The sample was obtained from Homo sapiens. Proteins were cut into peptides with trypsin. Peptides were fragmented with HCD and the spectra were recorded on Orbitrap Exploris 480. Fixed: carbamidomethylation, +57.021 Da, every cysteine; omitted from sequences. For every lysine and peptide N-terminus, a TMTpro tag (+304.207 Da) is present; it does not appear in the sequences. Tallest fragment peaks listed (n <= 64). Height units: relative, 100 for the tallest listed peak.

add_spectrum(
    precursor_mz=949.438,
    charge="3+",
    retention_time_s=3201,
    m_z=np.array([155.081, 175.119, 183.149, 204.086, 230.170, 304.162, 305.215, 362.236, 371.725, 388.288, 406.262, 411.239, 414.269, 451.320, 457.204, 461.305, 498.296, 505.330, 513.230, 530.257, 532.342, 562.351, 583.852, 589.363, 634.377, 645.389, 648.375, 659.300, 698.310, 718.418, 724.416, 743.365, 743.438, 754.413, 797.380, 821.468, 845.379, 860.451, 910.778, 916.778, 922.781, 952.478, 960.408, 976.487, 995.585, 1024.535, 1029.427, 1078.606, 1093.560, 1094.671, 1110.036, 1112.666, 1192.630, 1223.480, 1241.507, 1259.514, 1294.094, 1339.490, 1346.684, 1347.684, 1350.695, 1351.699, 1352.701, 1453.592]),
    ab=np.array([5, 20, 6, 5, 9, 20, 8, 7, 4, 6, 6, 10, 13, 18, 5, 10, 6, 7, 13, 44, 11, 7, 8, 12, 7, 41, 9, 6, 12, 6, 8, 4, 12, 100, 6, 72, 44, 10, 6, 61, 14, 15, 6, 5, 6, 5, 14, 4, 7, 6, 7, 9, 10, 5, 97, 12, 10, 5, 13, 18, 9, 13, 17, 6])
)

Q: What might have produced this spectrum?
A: GVAGPGPIGREPDPDS(+79.97)DWEPEER
Confidence in the match: 99%

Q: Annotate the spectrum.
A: int GP 155.081 | y1 175.119 | y2 304.162 | whole tag 305.215 | b1 362.236 | b2 461.305 | y4-NH3 513.230 | y4 530.257 | b3 532.342 | b10^2 583.852 | b4 589.363 | b11^2 648.375 | y5 659.300 | b6 743.438 | b13^2 754.413 | y6 845.379 | b15^2 860.451 | prec-H3PO4^3 916.778 | b17-H3PO4^2 952.478 | y7 960.408 | y8-H3PO4 1029.427 | b19-H3PO4^2 1110.036 | y10-H3PO4 1241.507 | y10 1339.490 | y12-H3PO4 1453.592

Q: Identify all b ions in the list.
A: b1, b2, b3, b4, b6, b10, b11, b13 and b15.

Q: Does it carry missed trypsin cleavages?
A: The chain stayed uncut after R10, which makes 1.